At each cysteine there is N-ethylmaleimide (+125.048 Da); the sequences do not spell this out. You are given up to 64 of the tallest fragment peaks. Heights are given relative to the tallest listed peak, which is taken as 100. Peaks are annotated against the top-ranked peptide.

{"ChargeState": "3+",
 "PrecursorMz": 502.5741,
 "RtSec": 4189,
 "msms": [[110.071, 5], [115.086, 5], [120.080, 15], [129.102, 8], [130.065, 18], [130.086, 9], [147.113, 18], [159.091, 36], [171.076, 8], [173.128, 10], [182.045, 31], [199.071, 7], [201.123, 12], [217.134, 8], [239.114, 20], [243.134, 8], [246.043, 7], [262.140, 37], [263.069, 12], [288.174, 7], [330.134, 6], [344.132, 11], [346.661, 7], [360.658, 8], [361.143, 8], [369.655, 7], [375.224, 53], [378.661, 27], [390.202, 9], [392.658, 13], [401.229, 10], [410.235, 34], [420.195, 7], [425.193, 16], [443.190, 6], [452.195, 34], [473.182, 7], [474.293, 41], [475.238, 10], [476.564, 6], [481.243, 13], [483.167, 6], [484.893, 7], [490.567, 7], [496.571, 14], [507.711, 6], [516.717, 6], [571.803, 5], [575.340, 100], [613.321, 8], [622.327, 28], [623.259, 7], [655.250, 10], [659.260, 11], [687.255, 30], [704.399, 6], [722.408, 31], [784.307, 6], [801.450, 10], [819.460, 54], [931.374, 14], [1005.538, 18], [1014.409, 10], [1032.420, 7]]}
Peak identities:
mz,ion
147.11,y1+ +K
262.14,y2+ +D
375.22,y3+ +I
474.29,y4+ +V
575.34,y5+ +T
288.17,y5++
722.41,y6+ +F
819.46,y7+ +P
410.24,y7++
1005.54,y8+ +W
571.80,y9++ +H
622.33,y10++ +T
263.07,b2+ +DM(ox)
687.26,b5+ +THW
344.13,b5++
784.31,b6+ +P
392.66,b6++
931.37,b7+ +F
1032.42,b8+ +T
516.72,b8++
129.10,y1-H2O+
130.09,y1-NH3+
704.40,y6-H2O+
801.45,y7-H2O+
401.23,y7-H2O++
613.32,y10-H2O++
199.07,b2-CH4SO+
483.17,b4-H2O+
623.26,b5-CH4SO+
1014.41,b8-H2O+
507.71,b8-H2O++
659.26,a5+
481.24,parent-CH4SO+++
496.57,parent-H2O+++
173.13,internal TV-CO
201.12,internal TV
239.11,internal TH
425.19,internal THW
110.07,imm. H
120.08,imm. F
159.09,imm. W
What it could be:
- DM(ox)THWPFTVIDK (0.99)
PTMs: oxidation on M2
Elemental formula: C69H100N16O20S
Error: -1.0 ppm
Matched intensity: 75%
Bond coverage: 10 of 11
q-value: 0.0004
Residues whose order the peaks leave open: D1-M2

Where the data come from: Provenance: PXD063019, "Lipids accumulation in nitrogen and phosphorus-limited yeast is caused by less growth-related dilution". Species in the dataset: Yarrowia lipolytica and Rhodotorula toruloides. Conditions of this sample: strain: IFO0880; material: cells; method: label-free data-dependent acquisition, Orbitrap Fusion Lumos. Enzymatic digestion was performed using trypsin. Ion dissociation was performed by HCD.